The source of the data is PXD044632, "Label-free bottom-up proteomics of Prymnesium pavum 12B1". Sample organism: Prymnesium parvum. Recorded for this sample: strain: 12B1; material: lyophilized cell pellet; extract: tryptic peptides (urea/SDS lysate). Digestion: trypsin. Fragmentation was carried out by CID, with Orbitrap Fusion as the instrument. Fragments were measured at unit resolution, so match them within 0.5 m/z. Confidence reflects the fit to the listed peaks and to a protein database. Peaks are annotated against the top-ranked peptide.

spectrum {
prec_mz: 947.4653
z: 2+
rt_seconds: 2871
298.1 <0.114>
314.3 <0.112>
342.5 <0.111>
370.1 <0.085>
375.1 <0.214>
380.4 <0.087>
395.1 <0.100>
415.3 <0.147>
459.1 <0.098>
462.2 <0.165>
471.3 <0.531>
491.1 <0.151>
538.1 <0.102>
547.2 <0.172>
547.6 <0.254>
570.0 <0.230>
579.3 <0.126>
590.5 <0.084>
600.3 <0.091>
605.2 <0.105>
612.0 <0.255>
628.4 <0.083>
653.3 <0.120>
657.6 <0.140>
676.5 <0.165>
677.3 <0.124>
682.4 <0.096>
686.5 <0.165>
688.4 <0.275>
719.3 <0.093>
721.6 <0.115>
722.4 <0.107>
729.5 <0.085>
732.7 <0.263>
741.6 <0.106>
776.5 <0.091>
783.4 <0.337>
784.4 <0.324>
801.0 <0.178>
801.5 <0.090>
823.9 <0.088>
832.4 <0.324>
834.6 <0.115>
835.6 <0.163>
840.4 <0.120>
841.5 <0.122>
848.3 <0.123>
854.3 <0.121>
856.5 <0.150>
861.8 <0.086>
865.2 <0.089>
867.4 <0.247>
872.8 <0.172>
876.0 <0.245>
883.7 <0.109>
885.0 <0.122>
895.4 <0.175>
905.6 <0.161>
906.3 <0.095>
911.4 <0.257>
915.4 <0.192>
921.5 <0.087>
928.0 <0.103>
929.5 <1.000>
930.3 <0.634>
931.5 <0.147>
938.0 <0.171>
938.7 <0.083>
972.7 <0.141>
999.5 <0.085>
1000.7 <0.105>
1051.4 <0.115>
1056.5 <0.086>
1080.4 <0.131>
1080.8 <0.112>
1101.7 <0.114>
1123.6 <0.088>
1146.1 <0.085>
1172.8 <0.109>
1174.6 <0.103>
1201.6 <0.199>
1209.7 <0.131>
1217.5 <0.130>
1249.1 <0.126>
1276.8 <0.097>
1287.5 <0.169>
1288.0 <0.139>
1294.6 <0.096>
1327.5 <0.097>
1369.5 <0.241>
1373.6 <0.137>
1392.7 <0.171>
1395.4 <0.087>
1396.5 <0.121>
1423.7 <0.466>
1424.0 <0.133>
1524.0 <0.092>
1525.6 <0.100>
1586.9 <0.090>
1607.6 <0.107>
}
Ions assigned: y4 471.3; y5 600.3; y9 1000.7; y10 1101.7; y12 1287.5; b3 380.4; b10 1080.4; b12 1294.6; b13 1423.7; b7-NH3 776.5; a5 579.3; parent-H2O^2 938.7
Candidate sequences: {"LHEVQDATGETLEPAQR": "good"}
Mods: none
Error: -3.6 ppm
Matched intensity: 13%
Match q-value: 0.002
Organism: Prymnesium parvum
Neutral mass: 1892.916 Da
Order not fixed by the main ion series: L1-E3, V4-Q5, D6-A7, G9-E10, T11-L12, P14-R17